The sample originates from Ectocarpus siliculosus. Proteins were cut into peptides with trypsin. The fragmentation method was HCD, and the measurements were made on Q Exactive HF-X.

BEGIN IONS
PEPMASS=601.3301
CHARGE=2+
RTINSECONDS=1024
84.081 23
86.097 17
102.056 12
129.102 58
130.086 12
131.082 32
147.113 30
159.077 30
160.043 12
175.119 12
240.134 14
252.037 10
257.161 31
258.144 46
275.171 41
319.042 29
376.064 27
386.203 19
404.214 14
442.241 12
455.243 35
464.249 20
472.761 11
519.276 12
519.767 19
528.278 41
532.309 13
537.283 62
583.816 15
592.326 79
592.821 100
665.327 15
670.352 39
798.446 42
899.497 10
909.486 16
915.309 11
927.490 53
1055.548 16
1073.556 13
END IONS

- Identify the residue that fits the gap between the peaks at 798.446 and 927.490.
  Gap of 129.044 observed, consistent with residue mass 129.043 for glutamate (E).

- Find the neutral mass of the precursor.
  M = (m/z − 1.00728) × 2 = 1200.646 Da.

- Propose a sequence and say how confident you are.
  1. IGRDVEKEQK	99%

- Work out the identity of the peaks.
  imm K-NH3 at 84.081, imm L/I at 86.097, imm E at 102.056, y1-H2O at 129.102, y1-NH3 at 130.086, y1 at 147.113, y2-H2O at 257.161, y2-NH3 at 258.144, y2 at 275.171, y3-H2O at 386.203, y3 at 404.214, b4 at 442.241, b8-H2O 2+ at 455.243, b8 2+ at 464.249, b9-H2O 2+ at 519.276, b9-NH3 2+ at 519.767, b9 2+ at 528.278, y4 at 532.309, p-H2O 2+ at 592.326, p-NH3 2+ at 592.821, b6 at 670.352, b7 at 798.446, a8 at 899.497, b8-H2O at 909.486, b8 at 927.490, b9 at 1055.548

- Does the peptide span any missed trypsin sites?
  2 missed: after R3 and K7.